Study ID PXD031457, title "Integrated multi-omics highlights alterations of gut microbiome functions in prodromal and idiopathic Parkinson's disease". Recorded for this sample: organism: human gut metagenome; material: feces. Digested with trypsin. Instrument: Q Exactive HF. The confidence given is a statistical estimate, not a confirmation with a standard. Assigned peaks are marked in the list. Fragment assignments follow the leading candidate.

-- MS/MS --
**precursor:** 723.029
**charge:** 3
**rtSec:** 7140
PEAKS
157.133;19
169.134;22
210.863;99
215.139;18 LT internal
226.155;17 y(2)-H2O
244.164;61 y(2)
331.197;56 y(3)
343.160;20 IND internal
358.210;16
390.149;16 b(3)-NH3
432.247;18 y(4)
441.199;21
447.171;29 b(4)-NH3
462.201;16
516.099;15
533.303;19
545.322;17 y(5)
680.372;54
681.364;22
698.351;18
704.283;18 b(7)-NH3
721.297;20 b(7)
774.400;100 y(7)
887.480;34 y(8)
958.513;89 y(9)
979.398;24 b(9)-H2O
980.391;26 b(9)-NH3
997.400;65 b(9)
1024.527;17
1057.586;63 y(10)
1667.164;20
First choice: QMFGAEGFEIVAINDLTSPK, probability 0.99
Theoretical neutral mass: 2166.0667 Da | Cleavages seen: 10 of 19 | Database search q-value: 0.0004 | Precursor neutral mass: 2166.065 Da | Order not fixed by the main ion series: Q1-G7, F8-E9, N14-D15, P19-K20